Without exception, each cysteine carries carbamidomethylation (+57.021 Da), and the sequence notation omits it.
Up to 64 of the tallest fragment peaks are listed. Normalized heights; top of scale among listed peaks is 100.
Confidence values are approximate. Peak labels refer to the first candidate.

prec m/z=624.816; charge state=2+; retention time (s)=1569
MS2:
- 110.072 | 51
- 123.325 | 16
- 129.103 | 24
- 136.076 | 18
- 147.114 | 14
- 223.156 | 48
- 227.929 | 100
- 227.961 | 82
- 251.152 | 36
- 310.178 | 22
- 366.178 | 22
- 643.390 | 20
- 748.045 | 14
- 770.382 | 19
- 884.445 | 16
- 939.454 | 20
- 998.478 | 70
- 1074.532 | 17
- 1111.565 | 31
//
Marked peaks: [(147.11, "y1 +K"), (310.18, "y2 +Y"), (770.38, "y7"), (998.48, "y9 +DL"), (1111.57, "y10 +L"), (251.15, "b2 +HL"), (366.18, "b3 +D"), (939.45, "b9"), (129.10, "y1-H2O"), (223.16, "a2"), (110.07, "H immonium"), (136.08, "Y immonium")]
Likeliest peptide: HLDLSNTASYK (almost certain)
Mods: none; Elemental formula: C54H85N15O19; Source protein: Protein kinase C and casein kinase substrate in neurons protein 2 isoform X1 (Pacsin2, A0AAX6P7Y8); Position in protein: 254-264; Taxon: Heterocephalus glaber; Neutral mass: 1247.617 Da

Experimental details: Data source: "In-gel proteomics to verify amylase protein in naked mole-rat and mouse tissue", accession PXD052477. The study covers Mus musculus and Heterocephalus glaber. Tissue homogenized in RIPA, SDS-PAGE, gel bands (22-65 kDa) excised, reduced, alkylated, trypsin digested, StageTip cleanup; nanoLC C18 on Orbitrap Exploris 480 with FAIMS (-40/-60 V), DDA top 12. Sample details: extract: in-gel tryptic digest. Enzyme used for proteolysis: trypsin. These are HCD spectra acquired on Orbitrap Exploris 480.